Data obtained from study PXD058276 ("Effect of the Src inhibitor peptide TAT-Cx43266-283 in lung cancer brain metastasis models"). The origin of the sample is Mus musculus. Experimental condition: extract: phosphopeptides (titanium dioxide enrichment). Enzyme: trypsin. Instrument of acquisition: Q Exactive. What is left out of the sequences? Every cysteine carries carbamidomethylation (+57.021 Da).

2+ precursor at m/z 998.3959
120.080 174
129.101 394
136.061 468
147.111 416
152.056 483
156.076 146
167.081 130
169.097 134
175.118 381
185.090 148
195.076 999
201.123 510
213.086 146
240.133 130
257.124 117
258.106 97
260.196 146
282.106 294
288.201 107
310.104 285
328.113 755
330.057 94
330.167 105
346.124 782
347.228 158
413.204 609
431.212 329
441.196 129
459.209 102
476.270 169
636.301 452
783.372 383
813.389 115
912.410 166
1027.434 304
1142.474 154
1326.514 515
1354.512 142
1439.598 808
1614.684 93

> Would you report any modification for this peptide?
Yes, list phosphorylation on S6.

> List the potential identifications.
ETDILS(ph)DDDEFCESLK (99%)

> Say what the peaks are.
147.111 -> y1 +K, 260.196 -> y2 +L, 347.228 -> y3 +S, 476.270 -> y4 +E, 636.301 -> y5 +C, 783.372 -> y6 +F, 912.410 -> y7 +E, 1027.434 -> y8 +D, 1142.474 -> y9 +D, 346.124 -> b3 +ETD, 459.209 -> b4 +I, 129.101 -> y1-H2O, 1326.514 -> y11-H3PO4, 1439.598 -> y12-H3PO4, 213.086 -> b2-H2O, 328.113 -> b3-H2O, 441.196 -> b4-H2O, 431.212 -> a4, 201.123 -> internal-SL, 330.167 -> internal-TDI, 120.080 -> imm(F)

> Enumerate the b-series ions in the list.
b3 and b4.

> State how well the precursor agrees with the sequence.
The error is +3.4 ppm, given a calculated m/z of 998.3925.